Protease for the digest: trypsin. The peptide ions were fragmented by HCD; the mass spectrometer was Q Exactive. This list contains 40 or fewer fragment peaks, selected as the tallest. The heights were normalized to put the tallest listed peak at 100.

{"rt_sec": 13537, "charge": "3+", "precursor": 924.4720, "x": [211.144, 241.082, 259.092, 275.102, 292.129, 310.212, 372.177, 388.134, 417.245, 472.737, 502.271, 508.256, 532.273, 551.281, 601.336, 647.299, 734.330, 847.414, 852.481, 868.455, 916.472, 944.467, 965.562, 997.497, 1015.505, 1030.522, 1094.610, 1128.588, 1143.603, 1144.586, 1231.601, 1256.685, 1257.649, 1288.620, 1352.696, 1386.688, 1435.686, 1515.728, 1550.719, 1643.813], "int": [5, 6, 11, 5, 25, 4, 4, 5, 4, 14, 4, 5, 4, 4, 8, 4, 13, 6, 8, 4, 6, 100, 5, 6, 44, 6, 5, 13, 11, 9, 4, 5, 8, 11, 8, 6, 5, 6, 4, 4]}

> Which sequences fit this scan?
YQPIVSDINLLEEEIAPLSDDELR - confident, 99%

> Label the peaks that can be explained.
211.144: int(PI) | 241.082: int(EE-H2O) | 259.092: int(EE) | 275.102: b2-NH3 | 292.129: b2 | 310.212: int(PIV) | 372.177: int(LEE) | 388.134: int(EEE) | 417.245: y3 | 472.737: y8²⁺ | 508.256: y9²⁺ | 532.273: y4 | 601.336: b5 | 647.299: y5 | 734.330: y6 | 847.414: y7 | 916.472: b8 | 944.467: y8 | 997.497: y9-H2O | 1015.505: y9 | 1030.522: b9 | 1128.588: y10 | 1143.603: b10 | 1256.685: b11 | 1515.728: y13 | 1643.813: b14

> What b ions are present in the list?
b2, b5, b8, b9, b10, b11 and b14.

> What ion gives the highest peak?
The signal at m/z 944.467 is annotated y8: the last 8 residues (PLSDDELR), charge 1+.